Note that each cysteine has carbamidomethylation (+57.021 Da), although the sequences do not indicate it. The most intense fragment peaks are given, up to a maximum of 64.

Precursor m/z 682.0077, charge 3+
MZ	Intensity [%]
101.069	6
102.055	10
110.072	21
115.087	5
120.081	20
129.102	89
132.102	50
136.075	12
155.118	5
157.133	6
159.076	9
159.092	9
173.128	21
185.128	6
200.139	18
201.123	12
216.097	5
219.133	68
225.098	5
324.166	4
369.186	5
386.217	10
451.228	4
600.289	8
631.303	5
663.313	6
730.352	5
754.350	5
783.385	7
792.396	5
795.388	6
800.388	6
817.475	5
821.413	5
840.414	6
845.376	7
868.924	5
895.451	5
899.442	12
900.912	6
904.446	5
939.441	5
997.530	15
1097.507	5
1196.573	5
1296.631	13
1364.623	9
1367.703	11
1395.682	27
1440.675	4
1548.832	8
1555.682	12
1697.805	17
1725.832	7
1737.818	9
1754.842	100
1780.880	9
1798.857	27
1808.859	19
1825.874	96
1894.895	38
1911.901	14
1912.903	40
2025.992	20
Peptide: AKWNTEDKVSHVSTGGGASL
Reliability: 98%
Could also be: none
Molecular formula: C87H138N26O31 | Calculated mass: 2043.0021 Da | Precursor mass error: -0.4 ppm | Cleavages seen: 11 of 19 | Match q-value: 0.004 | Protein match: Phosphoglycerate kinase 1 (Pgk1, P09411) | Position in protein: 381-400 | Taxon: Mus musculus
Peak identities:
| m/z | ion |
|---|---|
| 102.055 | immonium E |
| 110.072 | immonium H |
| 132.102 | y1 |
| 159.076 | internal TG |
| 159.092 | immonium W |
| 200.139 | b2 |
| 201.123 | y2-H2O |
| 216.097 | internal NT |
| 219.133 | y2 |
| 225.098 | internal SH |
| 324.166 | internal VSH |
| 369.186 | b3-NH3 |
| 386.217 | b3 |
| 631.303 | y8-H2O |
| 730.352 | b6 |
| 783.385 | b14-H2O++ |
| 792.396 | b14++ |
| 840.414 | b16-H2O++ |
| 845.376 | b7 |
| 868.924 | b17-H2O++ |
| 904.446 | b18-H2O++ |
| 1296.631 | b11 |
| 1367.703 | a12 |
| 1395.682 | b12 |
| 1697.805 | b16 |
| 1737.818 | b17-NH3 |
| 1754.842 | b17 |
| 1808.859 | b18-NH3 |
| 1825.874 | b18 |
| 1894.895 | b19-H2O |
| 1912.903 | b19 |

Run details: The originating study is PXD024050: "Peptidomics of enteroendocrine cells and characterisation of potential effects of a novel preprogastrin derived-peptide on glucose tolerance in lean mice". Sample from Mus musculus. The workflow contained no protease digestion step. Measured on Q Exactive.